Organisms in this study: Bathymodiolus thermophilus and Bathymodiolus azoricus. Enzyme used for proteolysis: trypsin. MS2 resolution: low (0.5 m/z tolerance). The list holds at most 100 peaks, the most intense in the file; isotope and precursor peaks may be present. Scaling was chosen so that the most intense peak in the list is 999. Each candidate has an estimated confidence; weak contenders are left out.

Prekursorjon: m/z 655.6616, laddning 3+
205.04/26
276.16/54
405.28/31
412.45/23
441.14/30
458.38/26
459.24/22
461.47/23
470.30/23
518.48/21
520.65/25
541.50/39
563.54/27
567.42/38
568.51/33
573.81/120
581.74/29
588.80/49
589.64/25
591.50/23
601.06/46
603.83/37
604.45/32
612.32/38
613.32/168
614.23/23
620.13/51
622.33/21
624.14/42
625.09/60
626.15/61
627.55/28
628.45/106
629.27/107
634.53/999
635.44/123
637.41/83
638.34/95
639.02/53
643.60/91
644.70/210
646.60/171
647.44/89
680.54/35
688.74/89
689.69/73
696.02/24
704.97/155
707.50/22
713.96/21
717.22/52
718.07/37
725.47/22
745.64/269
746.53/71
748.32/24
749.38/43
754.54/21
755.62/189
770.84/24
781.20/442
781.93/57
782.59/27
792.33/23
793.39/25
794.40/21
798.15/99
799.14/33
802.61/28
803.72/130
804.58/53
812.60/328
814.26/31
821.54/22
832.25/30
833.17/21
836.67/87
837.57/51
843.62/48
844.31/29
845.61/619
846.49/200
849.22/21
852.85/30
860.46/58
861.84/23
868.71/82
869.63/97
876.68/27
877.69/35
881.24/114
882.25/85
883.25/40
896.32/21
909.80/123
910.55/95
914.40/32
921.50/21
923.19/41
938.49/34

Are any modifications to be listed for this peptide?
Yes. On the peptide: oxidation on M1 and oxidation on M13.

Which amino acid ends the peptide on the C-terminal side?
Lysine, symbol K.

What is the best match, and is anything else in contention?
{"M[Oxidation]GAEAIQDVLKEM[Oxidation]QLEK": 0.99}

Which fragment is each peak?
y14^2 or b15^2	845.61
y13^2	781.20
y12^2	745.64
y16^2 or b16^2	909.80
y15^2	881.24
y11^2	688.74
b15-H2O^2 or y14-H2O^2	836.67
b4	405.28
b2	205.04
y6	793.39
y7	921.50

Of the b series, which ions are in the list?
b2 and b4.

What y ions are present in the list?
y6, y7, y11, y12, y13 and y15.

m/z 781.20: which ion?
At m/z 781.20: y13^2, corresponding to the last 13 residues (AIQDVLKEMQLEK), charge 2+.